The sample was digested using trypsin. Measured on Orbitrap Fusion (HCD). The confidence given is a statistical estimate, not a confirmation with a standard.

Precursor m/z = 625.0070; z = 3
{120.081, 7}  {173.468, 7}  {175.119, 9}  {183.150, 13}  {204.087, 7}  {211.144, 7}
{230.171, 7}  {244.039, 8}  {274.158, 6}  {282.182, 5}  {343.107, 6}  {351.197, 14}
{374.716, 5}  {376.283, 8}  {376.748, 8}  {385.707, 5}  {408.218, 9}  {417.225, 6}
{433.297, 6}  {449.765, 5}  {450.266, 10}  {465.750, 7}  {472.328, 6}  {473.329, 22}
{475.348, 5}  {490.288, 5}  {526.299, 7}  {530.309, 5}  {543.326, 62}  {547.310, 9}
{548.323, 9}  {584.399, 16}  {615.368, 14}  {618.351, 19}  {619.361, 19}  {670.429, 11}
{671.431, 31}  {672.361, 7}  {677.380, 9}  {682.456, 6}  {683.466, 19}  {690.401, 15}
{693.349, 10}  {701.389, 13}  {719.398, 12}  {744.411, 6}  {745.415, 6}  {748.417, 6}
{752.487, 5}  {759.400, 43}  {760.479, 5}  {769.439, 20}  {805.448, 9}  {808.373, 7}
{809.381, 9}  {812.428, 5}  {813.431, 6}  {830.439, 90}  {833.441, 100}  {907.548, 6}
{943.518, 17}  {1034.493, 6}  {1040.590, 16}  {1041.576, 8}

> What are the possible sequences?
[+229.1629]-M[+15.9949]IGATNPLASEPGTIR
Certainty: 99%

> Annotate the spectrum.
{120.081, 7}[?]  {173.468, 7}[?]  {175.119, 9}[y1]  {183.150, 13}[internal PL-CO]  {204.087, 7}[?]  {211.144, 7}[internal PL]
{230.171, 7}[intact tag]  {244.039, 8}[?]  {274.158, 6}[?]  {282.182, 5}[internal PLA]  {343.107, 6}[?]  {351.197, 14}[?]
{374.716, 5}[?]  {376.283, 8}[?]  {376.748, 8}[?]  {385.707, 5}[?]  {408.218, 9}[?]  {417.225, 6}[?]
{433.297, 6}[?]  {449.765, 5}[?]  {450.266, 10}[?]  {465.750, 7}[?]  {472.328, 6}[?]  {473.329, 22}[?]
{475.348, 5}[?]  {490.288, 5}[b2]  {526.299, 7}[y5-NH3]  {530.309, 5}[?]  {543.326, 62}[y5]  {547.310, 9}[b3]
{548.323, 9}[?]  {584.399, 16}[?]  {615.368, 14}[?]  {618.351, 19}[b4]  {619.361, 19}[?]  {670.429, 11}[?]
{671.431, 31}[?]  {672.361, 7}[y6]  {677.380, 9}[?]  {682.456, 6}[?]  {683.466, 19}[?]  {690.401, 15}[?]
{693.349, 10}[?]  {701.389, 13}[b5-H2O]  {719.398, 12}[b5]  {744.411, 6}[?]  {745.415, 6}[?]  {748.417, 6}[?]
{752.487, 5}[?]  {759.400, 43}[y7]  {760.479, 5}[?]  {769.439, 20}[b6-CH4SO]  {805.448, 9}[a6]  {808.373, 7}[?]
{809.381, 9}[?]  {812.428, 5}[y8-H2O]  {813.431, 6}[?]  {830.439, 90}[y8]  {833.441, 100}[b6]  {907.548, 6}[?]
{943.518, 17}[y9]  {1034.493, 6}[?]  {1040.590, 16}[y10]  {1041.576, 8}[?]

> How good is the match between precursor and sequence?
Since the calculated m/z is 625.0065, the error works out to +0.7 ppm.